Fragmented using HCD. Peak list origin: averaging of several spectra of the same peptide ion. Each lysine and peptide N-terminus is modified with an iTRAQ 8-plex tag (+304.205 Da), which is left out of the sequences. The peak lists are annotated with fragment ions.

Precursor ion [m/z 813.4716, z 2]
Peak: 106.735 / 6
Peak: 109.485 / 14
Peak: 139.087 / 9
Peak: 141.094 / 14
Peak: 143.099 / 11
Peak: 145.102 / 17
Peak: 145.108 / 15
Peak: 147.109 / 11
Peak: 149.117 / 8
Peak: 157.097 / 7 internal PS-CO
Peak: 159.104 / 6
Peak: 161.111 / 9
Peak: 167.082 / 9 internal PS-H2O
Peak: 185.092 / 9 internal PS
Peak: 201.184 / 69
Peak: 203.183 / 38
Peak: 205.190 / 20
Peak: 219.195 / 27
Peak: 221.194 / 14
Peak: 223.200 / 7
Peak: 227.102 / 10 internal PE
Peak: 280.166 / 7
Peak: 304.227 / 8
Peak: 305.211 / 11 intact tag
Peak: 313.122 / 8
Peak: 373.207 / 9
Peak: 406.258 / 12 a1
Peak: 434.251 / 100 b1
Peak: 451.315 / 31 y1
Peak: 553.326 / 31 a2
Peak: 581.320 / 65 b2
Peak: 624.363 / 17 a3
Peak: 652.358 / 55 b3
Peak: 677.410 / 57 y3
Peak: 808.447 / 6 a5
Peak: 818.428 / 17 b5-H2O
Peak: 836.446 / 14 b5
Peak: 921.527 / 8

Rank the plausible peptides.
EFAPSIPEK - 99%

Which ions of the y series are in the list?
y1 and y3.